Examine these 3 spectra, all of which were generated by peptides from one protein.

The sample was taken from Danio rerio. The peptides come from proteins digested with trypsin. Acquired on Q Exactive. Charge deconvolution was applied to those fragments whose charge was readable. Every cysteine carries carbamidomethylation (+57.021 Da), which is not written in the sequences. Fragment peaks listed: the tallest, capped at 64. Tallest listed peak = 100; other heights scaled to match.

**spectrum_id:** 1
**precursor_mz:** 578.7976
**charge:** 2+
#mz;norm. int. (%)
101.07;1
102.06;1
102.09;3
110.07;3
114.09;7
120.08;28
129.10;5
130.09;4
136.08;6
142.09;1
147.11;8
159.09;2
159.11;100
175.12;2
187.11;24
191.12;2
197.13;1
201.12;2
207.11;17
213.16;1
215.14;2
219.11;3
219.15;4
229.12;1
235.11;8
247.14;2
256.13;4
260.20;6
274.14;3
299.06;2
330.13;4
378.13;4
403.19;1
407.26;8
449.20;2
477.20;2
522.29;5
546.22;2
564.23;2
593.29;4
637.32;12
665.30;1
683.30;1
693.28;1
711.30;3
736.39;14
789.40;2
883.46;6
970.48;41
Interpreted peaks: 147.11 (y1 +K), 260.20 (y2 +L), 407.26 (y3 +F), 522.29 (y4 +D), 637.32 (y5 +D), 736.39 (y6 +V), 883.46 (y7 +F), 970.48 (y8 +S), 187.11 (b2 +SV), 274.14 (b3 +S), 129.10 (y1-H2O), 130.09 (y1-NH3), 256.13 (b3-H2O), 403.19 (b4-H2O), 159.11 (a2), 207.11 (int SF-CO), 219.15 (int FV-CO), 235.11 (int SF), 247.14 (int FV), 330.13 (int VDD), 378.13 (int DDF), 449.20 (int SFVD), 477.20 (int FVDD), 120.08 (Imm-F)
Best candidate: SVSFVDDFLK (confidence 99%)

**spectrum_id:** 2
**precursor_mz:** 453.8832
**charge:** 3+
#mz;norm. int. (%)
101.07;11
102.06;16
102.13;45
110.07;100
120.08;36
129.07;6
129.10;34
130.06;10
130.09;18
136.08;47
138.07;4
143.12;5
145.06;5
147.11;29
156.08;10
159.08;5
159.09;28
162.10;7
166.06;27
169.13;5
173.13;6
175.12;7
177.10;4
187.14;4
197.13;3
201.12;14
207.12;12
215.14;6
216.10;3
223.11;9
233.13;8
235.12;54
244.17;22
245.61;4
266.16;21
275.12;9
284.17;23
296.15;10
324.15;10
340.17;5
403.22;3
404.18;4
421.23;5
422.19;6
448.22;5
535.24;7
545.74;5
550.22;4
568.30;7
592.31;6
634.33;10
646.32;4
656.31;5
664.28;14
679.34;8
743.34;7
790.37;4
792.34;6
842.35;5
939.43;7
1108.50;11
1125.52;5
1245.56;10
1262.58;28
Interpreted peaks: 147.11 (y1 +K), 284.17 (y2 +H), 421.23 (y3 +H), 568.30 (y4 +F), 1125.52 (y8), 1262.58 (y9 +H), 235.12 (b2 +PH), 535.24 (b4 +WN), 664.28 (b5 +E), 792.34 (b6 +Q), 129.10 (y1-H2O), 130.09 (y1-NH3), 266.16 (y2-H2O), 679.34 (y5-NH3), 340.17 (y5-NH3²⁺), 1108.50 (y8-NH3), 1245.56 (y9-NH3), 207.12 (a2), 275.12 (int HH), 296.15 (int HW-CO), 324.15 (int HW), 422.19 (int FHH), 101.07 (Imm-Q), 102.06 (Imm-E), 110.07 (Imm-H), 120.08 (Imm-F), 159.09 (Imm-W)
Best candidate: PHWNEQFHHK (confidence 99%)

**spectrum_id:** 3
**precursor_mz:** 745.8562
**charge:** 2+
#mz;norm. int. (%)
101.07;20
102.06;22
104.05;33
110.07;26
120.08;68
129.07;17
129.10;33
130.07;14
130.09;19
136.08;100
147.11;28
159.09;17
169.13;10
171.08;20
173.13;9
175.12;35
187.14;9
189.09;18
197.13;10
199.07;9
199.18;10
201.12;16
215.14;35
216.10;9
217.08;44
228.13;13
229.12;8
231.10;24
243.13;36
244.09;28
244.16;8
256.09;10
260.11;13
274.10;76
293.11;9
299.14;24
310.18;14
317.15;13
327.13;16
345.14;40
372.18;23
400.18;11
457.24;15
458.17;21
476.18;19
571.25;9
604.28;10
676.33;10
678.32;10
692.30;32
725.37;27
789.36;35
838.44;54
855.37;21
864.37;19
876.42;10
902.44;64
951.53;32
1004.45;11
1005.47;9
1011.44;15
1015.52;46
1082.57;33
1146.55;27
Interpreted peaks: 147.11 (y1 +K), 310.18 (y2 +Y), 457.24 (y3 +F), 604.28 (y4 +M[+15.9949]), 789.36 (y6 +NA), 902.44 (y7 +I), 1015.52 (y8 +I), 217.08 (b2 +TD), 274.10 (b3 +G), 345.14 (b4 +A), 476.18 (b5 +M), 129.10 (y1-H2O), 130.09 (y1-NH3), 725.37 (y6-CH4SO), 838.44 (y7-CH4SO), 951.53 (y8-CH4SO), 1082.57 (y9-CH4SO), 199.07 (b2-H2O), 256.09 (b3-H2O), 327.13 (b4-H2O), 458.17 (b5-H2O), 189.09 (a2), 317.15 (a4), 101.07 (int GA-CO), 129.07 (int GA), 228.13 (int IN), 244.09 (int DGA), 260.11 (int GAM), 104.05 (Imm-M), 120.08 (Imm-F), 136.08 (Imm-Y)
Best candidate: TDGAMIINAM[+15.9949]FYK (confidence 99%)

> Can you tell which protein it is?
Serpin H1 (serpinh1a, A8WFU6).

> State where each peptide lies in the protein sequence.
SVSFVDDFLK (124-133), TDGAMIINAMFYK (180-192), PHWNEQFHHK (193-202).

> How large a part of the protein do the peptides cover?
8% of the protein: 33 of 403 residues.